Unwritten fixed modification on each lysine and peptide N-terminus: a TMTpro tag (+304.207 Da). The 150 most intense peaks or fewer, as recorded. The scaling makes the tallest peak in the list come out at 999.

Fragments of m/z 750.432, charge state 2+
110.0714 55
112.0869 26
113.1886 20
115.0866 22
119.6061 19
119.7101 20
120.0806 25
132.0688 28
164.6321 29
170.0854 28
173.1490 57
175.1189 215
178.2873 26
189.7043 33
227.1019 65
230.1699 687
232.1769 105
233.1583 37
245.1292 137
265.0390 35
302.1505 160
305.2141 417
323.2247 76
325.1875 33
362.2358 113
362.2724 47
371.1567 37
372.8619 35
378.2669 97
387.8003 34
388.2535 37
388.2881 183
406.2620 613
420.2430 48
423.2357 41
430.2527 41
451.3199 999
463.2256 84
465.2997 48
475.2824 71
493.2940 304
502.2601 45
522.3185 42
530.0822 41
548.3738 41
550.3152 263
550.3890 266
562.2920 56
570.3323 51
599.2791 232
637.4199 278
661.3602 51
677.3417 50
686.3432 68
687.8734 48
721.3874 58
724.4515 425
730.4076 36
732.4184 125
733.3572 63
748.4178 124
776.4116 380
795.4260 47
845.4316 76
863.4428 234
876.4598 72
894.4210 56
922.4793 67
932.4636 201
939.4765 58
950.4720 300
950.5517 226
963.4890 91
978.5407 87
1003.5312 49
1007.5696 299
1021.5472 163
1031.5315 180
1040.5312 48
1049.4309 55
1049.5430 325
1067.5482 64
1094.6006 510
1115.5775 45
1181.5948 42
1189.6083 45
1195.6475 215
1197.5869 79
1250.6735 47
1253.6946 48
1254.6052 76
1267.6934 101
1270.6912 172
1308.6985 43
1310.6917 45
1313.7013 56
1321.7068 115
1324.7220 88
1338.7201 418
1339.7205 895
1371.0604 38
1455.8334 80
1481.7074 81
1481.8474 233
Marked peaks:
  451.32 y1
  550.39 y2
  637.42 y3
  724.45 y4
  950.55 y6
  1007.57 y7
  1094.60 y8
  406.26 b1
  493.29 b2
  550.32 b3
  776.41 b5
  863.44 b6
  950.47 b7
  1049.54 b8
  475.28 b2-H2O
  845.43 b6-H2O
  932.46 b7-H2O
  1031.53 b8-H2O
  378.27 a1
  465.30 a2
  522.32 a3
  748.42 a5
  922.48 a7
  1021.55 a8
  227.10 int(PE)
  371.16 int(SGPE)
  305.21 cleaved tag
Candidates, best first:
* TSGPESSVK [0.99]
PTMs: only the fixed ones
Elemental formula: C52[13C]14H112N12[15N]4O22
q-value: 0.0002
From protein: Pogo transposable element with ZNF domain (Pogz, Q8BZH4)
Order taken from the database: P4-E5

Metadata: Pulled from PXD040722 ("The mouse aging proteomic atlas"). Taxonomy: Mus musculus. Protease for the digest: trypsin. Mass spectrometer used: Orbitrap Fusion Lumos.